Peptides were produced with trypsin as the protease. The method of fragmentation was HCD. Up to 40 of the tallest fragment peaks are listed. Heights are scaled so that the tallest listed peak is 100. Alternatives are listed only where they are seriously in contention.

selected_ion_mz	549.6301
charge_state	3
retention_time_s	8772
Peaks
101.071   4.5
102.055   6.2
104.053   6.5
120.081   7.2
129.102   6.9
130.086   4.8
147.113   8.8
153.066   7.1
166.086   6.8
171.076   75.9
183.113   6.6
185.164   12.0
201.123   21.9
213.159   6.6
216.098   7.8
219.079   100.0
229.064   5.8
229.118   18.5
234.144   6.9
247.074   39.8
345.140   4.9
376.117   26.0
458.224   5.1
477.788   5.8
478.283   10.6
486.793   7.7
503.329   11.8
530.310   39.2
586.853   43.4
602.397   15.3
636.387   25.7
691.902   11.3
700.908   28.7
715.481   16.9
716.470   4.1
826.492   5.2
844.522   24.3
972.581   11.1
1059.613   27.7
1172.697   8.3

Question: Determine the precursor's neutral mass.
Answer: Neutral mass = 3 × (m/z − 1.00728) = 1645.868 Da.

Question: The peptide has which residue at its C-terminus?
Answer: K, lysine.

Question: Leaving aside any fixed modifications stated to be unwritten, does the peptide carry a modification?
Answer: Modifications to report: none.

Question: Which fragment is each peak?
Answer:
imm Q 101.071
imm E 102.055
imm M 104.053
y1-H2O 129.102
y1-NH3 130.086
y1 147.113
internal LS-H2O 183.113
internal VL-CO 185.164
internal LS 201.123
internal VL 213.159
internal SQ 216.098
a2 219.079
b2-H2O 229.064
internal EV 229.118
y2 234.144
b2 247.074
internal SQE 345.140
b3 376.117
internal LSQE 458.224
y8-H2O++ 477.788
y8-NH3++ 478.283
y8++ 486.793
y4 503.329
y9++ 530.310
y10++ 586.853
y5 602.397
y11++ 636.387
y12-H2O++ 691.902
y12++ 700.908
y6 715.481
y7 844.522
y8 972.581
y9 1059.613
y10 1172.697

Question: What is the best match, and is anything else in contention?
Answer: DMEVLSQEIVRLSK (0.99)

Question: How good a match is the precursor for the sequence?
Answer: -1.5 ppm, based on a calculated m/z of 549.6309.

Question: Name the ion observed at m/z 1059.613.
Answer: That's y9 at m/z 1059.613, in other words the last 9 residues (SQEIVRLSK), charge 1+.